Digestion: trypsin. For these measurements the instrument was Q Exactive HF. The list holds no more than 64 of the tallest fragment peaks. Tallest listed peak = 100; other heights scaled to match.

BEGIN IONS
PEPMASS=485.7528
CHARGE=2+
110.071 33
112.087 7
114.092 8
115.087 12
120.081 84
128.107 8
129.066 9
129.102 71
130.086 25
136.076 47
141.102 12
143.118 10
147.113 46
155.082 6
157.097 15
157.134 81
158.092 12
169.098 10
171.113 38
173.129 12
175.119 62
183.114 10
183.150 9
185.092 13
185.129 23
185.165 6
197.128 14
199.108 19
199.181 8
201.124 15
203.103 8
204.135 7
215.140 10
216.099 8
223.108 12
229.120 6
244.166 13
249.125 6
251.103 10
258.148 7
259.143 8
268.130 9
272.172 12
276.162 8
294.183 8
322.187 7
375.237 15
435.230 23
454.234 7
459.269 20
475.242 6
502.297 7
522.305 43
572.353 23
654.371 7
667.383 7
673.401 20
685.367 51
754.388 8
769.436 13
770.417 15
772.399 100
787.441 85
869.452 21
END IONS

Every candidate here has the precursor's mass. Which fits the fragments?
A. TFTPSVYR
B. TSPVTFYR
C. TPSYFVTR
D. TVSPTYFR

C, i.e. TPSYFVTR.

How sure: 99%
Fragment annotation: 112.087 [R-NH3 immonium]; 120.081 [F immonium]; 136.076 [Y immonium]; 157.097 [internal PS-CO]; 158.092 [y1-NH3]; 171.113 [a2]; 173.129 [internal VT-CO]; 175.119 [y1]; 183.114 [internal VT-H2O]; 185.092 [internal PS]; 199.108 [b2]; 201.124 [internal VT]; 223.108 [internal SY-CO]; 251.103 [internal SY]; 258.148 [a3]; 259.143 [y2-NH3]; 268.130 [b3-H2O]; 375.237 [y3]; 435.230 [y7++]; 522.305 [y4]; 685.367 [y5]; 754.388 [y6-H2O]; 772.399 [y6]; 869.452 [y7]